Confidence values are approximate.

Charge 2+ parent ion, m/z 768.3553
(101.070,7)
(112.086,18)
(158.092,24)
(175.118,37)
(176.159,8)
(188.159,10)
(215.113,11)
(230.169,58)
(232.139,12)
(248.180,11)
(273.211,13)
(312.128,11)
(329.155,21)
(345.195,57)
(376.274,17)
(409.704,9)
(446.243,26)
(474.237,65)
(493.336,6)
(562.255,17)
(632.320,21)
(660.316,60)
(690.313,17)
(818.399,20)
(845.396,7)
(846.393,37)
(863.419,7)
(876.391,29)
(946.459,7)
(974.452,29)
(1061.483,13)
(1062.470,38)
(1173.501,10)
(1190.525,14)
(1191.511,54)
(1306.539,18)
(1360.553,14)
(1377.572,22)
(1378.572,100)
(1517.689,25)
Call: (tmt)-DEWWQSENGR (very high)
Mass error: -2.8 ppm
Cleavages seen: 9 of 9
Protein match: Laminin subunit beta-1 (NEMVEDRAFT_v1g187372, A7S9X8)
Protein positions: 95-104
Measured neutral mass: 1534.696 Da
Ions assigned:
y1 175.12
y2 232.14
y5 562.26
y6 690.31
y7 876.39
y8 1062.47
y9 1191.51
b1 345.20
b2 474.24
b3 660.32
b4 846.39
b5 974.45
b6 1061.48
b7 1190.53
y1-17 158.09
y2-17 215.11
y3-17 329.16
b7-17 1173.50
a2 446.24
a3 632.32
a4 818.40
a5 946.46
immonium Q 101.07
immonium R-17 112.09
intact tag 230.17

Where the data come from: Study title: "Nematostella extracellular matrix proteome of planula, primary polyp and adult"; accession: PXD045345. The sample originates from Nematostella vectensis. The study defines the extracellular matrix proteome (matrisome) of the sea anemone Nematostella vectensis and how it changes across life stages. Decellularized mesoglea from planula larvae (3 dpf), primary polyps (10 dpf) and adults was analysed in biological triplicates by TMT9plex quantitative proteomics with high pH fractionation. Sample details: material: decellularized mesoglea (extracellular matrix). The sample was digested using trypsin. Measurements were performed with Q Exactive as the instrument.